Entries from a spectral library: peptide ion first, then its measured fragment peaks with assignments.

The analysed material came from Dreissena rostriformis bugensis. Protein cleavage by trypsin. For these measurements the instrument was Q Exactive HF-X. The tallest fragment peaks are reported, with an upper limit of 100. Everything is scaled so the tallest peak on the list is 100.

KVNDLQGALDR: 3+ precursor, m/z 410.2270
101.071 24 imm Q
104.053 19
110.071 17
112.087 4 imm R-NH3
116.071 4
120.081 23
124.112 5
129.066 9
129.102 39
130.087 11
133.043 15
136.076 30
143.118 7
147.113 14
155.081 4
156.077 10
157.133 4
158.092 10 y1-NH3
159.091 13
169.133 100
171.112 4
173.128 4
175.119 75 y1
181.097 5
183.149 5
184.072 4
186.124 5
197.128 5
199.108 4
201.124 4
215.139 7
217.137 65
224.103 5
229.120 5
230.057 9
233.092 8
235.118 6
245.131 8
246.127 5
258.055 4
260.152 6
260.197 5
271.176 4
273.119 11 y2-NH3
275.081 6
287.117 5
287.654 41
288.161 10
288.202 20
290.147 17 y2
305.195 22
315.111 46
317.667 6
321.172 8 y6-H2O++
325.187 5 b3-NH3
337.187 11
342.215 7 b3
343.161 10 int. NDL
344.182 15
346.117 4
353.722 11
354.680 4
361.193 4
385.700 4
386.201 4 y3-NH3
400.200 11
401.286 5
403.230 27 y3
420.225 7
428.198 14
439.230 6 b4-H2O
440.216 6 b4-NH3
457.240 62 b4
470.151 6
472.324 17
474.274 22 y4
477.250 22
489.257 6
514.259 4 y5-NH3
525.310 6
531.288 75 y5
541.260 7
542.329 5 a5
545.319 20
553.299 5 b5-NH3
559.300 9
570.325 13 b5
574.300 88
587.351 13
590.304 20
605.303 6
609.384 12
642.322 35 y6-NH3
656.315 6
659.352 16 y6
669.339 4
670.329 8
673.343 5
687.357 27
705.342 4
Est. probability: 0.99

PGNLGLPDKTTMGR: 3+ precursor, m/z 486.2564
101.071 9
102.055 8
104.053 29 imm M
110.071 23
120.081 25
127.087 11 a2
129.102 100
130.086 27
136.075 35
143.118 13
147.113 43
155.081 25 b2
157.134 36
159.076 8
169.133 10
170.092 10
171.112 9
172.072 12
173.128 17
175.119 29 y1
183.149 9
185.091 9
185.128 20
185.164 9
187.144 8
197.128 20
200.139 9
201.123 15
203.120 8
204.133 9
207.113 8
213.087 17
215.139 43
216.097 7
218.095 8
225.123 8
226.119 9
228.134 14
229.118 11
240.133 8
243.134 20
244.130 8
258.091 18
258.145 10
260.197 16
269.125 31 b3
275.207 22
276.100 8
276.156 7
285.156 13 int. GNL
318.144 8
324.190 9
325.150 13
334.673 14
341.181 14 int. PDK
342.176 7 int. GNLG
354.213 10 a4
363.179 11 y3
382.206 7 b4
388.291 9
411.244 17
422.201 27 b5-NH3
426.216 7
439.229 10 b5
444.223 10 y8-H2O++
453.229 48 y8++
464.229 29 y4
465.225 7
469.276 8
477.307 16
477.803 10
501.372 14
507.292 7
526.273 12
535.285 11 b6-NH3
552.309 8 b6
565.275 53 y5
571.289 8
579.806 14
597.308 39
606.294 10
628.396 11
630.425 26
631.418 9
636.351 12
668.337 24
672.352 9
680.362 12 y13++
680.853 9
693.369 30 y6
696.376 23
727.394 9
729.486 26
808.394 21 y7
887.431 7 y8-H2O
888.424 7 y8-NH3
899.414 8
905.449 66 y8
1012.501 11
1075.556 9 y10
Est. probability: 0.99

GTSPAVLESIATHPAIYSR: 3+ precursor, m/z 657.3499
110.071 37 imm H
120.081 39
129.102 19
131.081 5 a2
136.076 61 imm Y
141.066 12 b2-H2O
141.102 16 int. PA-CO
147.112 11
157.097 7 int. SP-CO
159.076 7 b2
169.097 42 int. PA
171.113 6 int. AV
173.129 9 int. SI-CO
175.119 22 y1
183.076 6
183.113 5 int. SI-H2O
183.149 9
185.093 9 int. SP
185.165 6 int. VL-CO
193.097 17
200.139 7
201.123 6 int. SI
211.144 8
213.159 7 int. VL
215.139 7 int. LE-CO
221.092 9
228.097 20 b3-H2O
235.144 35
237.134 5
238.118 15 int. SPA-H2O
239.115 6 int. TH
243.135 7 int. LE
256.129 18 int. SPA
263.140 6
267.110 7
268.165 26 int. PAV
294.181 6
312.154 9 int. LES-H2O
321.156 5
327.203 6
330.166 8 int. LES
331.204 11
335.135 7
338.183 7
350.134 6
353.698 6 y6++
355.197 8 int. SPAV
357.251 6
366.178 5
381.250 5 int. PAVL
395.204 5
422.226 8 y7++
423.198 8
425.218 7 y3
451.269 11
508.273 8 y9++
538.297 5 y4
552.239 8
564.353 13
564.807 6 y10++
575.645 11 y16+++
597.321 6 int. PAVLES
599.317 5 y11-H2O++
608.327 18 y11++
622.353 5
644.374 5
661.404 51
663.840 7 y12-H2O++
672.849 21 y12++
706.387 100 y6
710.846 12
729.388 32 y13++
751.400 12
755.411 5
766.387 5
766.731 5
770.400 9
778.927 16 y14++
779.426 19 y14++ isotope
790.415 7
814.448 12 y15++
814.939 8
843.446 25 y7
853.917 6
854.433 5
862.975 9 y16++
864.473 7
870.447 5
934.946 6
944.494 27 y8
965.539 9
982.532 10
1015.531 34 y9
1128.618 9 y10
1142.467 6
1154.584 19
1215.644 13 y11
1283.626 14
1344.693 9 y12
1420.677 6
Est. probability: 0.98

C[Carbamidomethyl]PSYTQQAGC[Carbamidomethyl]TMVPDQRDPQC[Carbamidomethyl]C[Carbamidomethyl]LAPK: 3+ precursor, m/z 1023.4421
101.071 6 imm Q
126.055 15
127.039 5
129.102 17 y1-H2O
130.086 5 y1-NH3
133.043 14 a1
136.075 14 imm Y
138.055 24
139.086 6
144.066 8
147.113 16 y1
167.081 9
168.065 9
175.119 7
186.075 20
204.087 39
210.025 7
213.069 5
223.108 7 int. SY-CO
226.155 19 y2-H2O
230.095 12 a2
241.065 6
244.139 8
244.166 100 y2
251.104 5 int. SY
257.123 5 int. QQ
258.091 23 b2
315.204 27 y3
327.112 31 b3-H2O
345.123 49 b3
348.156 5 int. PSY
358.173 5 int. TQQ
410.621 5
462.184 9
463.168 8
472.162 6
480.192 14 a4
490.176 23 b4-H2O
508.185 13 b4
574.192 6
582.243 9
588.320 6 y5
591.224 11 b5-H2O
609.235 11 b5
612.271 10 int. PDQRD
626.261 8
637.336 17
671.285 6
678.318 5 y11-NH3++
686.825 27 y11++
687.329 28 y11++ isotope
719.293 5 b6-H2O
730.306 6 int. PQC[Carbamidomethyl]C[Carbamidomethyl]LA
737.295 7 b6
748.349 9 y6
792.863 55 y13++
815.358 5
837.383 6
839.377 5
842.405 8 y14++
842.897 10
865.344 9 b7
919.379 5 b8-NH3
931.737 5
932.421 8
936.409 8
958.439 5 y16++
958.951 8
970.097 6 y25+++
970.418 6
973.458 36 y8
975.442 11
977.446 5
1017.440 8 precursor-H2O+++
1032.476 7
1038.459 8 y17++
1066.451 6
1066.966 22 y18++
1102.494 30 y19++
1129.482 12
1157.474 6
1158.004 10 y20-NH3++
1158.508 18 y20-NH3++ isotope
1165.059 9
1166.523 17 y20++
1222.052 10 y21-NH3++
1229.597 5
1230.549 15 y21++
1270.522 6
1271.550 6
1281.074 20 y22++
1341.558 23
1362.586 7 y23++
1363.125 6
1363.597 11
1372.658 14 y11
1406.139 5 y24++
1584.745 19 y13
1585.724 16
1586.759 6
Est. probability: 0.99

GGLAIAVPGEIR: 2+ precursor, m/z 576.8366
101.071 6
104.053 9
110.071 13
120.081 53
129.102 31
130.086 10
131.118 11
136.076 21
143.118 3
147.113 13
157.133 15
159.077 5
159.091 8
169.133 4
171.113 3
171.149 21
173.129 4
175.119 22 y1
183.113 6
185.092 6
185.128 13
186.124 4
187.144 11
197.129 4
199.144 6
199.181 5
200.140 9 a3
201.124 15
204.134 6
210.025 8
213.087 21
214.119 3
214.155 3
215.139 5
217.133 11
219.149 6
225.122 4
228.134 57 b3
233.165 15
235.119 4
242.150 15 int. GLA
245.130 5
254.150 6 int. VPG
256.165 8 int. AIA
262.120 5
264.097 13
271.176 24 y2-NH3
279.133 4
284.124 5 int. PGE
288.203 20 y2
294.147 3
296.198 6
299.171 47 b4
299.206 4
301.187 5
301.564 4
312.179 4
320.125 4
325.188 4 int. AVPG
326.171 12
332.192 4
335.136 9
342.214 5
349.190 3
353.723 5
367.234 6
370.208 15
384.261 9
397.207 5 int. PGEI
403.231 9
424.257 3
455.300 5 a6
469.277 6
477.784 8
483.291 5 b6
516.317 11
552.345 3
554.290 13 y5-NH3
571.320 82 y5
621.304 3
629.397 8
650.317 3
664.360 3
670.387 32 y6
706.436 21
732.430 7
733.392 4
741.424 100 y7
846.476 5
854.507 43 y8
857.498 8
870.448 3
876.453 5
890.559 4
893.436 11
910.455 4
911.462 4
925.556 11
926.542 6
954.560 9
Est. probability: 0.90